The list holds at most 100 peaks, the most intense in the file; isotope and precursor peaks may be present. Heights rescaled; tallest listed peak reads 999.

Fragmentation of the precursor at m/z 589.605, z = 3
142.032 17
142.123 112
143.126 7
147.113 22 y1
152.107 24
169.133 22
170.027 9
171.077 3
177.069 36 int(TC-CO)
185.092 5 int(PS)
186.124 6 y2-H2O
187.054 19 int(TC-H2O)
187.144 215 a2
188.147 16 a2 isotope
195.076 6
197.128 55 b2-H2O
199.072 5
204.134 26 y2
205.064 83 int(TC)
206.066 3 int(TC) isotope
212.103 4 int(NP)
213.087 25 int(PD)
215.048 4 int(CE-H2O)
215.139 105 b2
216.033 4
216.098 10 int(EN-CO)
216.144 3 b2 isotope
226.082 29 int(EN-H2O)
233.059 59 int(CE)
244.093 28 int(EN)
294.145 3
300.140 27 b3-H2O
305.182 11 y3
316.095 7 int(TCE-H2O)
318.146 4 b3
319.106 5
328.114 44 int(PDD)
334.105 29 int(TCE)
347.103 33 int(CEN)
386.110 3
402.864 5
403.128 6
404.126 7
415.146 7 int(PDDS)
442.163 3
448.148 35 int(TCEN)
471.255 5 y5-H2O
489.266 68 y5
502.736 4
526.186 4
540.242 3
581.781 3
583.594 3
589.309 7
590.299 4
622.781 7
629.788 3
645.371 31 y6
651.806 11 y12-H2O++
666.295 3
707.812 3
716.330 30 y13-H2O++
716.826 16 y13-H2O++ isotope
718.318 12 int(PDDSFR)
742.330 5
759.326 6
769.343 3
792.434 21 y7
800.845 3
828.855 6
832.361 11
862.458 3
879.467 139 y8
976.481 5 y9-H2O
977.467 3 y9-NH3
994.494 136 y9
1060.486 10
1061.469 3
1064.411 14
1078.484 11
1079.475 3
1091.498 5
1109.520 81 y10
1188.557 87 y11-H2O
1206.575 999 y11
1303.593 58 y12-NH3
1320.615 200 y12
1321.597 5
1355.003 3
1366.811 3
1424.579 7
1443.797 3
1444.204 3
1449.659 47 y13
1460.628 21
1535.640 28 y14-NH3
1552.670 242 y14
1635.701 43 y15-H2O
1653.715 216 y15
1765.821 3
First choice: ITCENPDDSFRPSTGK
Confidence: 99%
Protein match: Acetyl-CoA carboxylase (pod-2, H2L0M0); Species: Caenorhabditis elegans

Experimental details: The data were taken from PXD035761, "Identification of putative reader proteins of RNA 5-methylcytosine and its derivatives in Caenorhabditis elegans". The sample comes from Caenorhabditis elegans. The sample: material: whole worm lysate, RNA bait pulldown; time: gravid adult; medium: NGM plates with E. coli HB101. The proteins were cleaved with trypsin. The instrument was Q Exactive. Processing: isotope clusters collapsed and converted to charge 1; other peaks left as measured.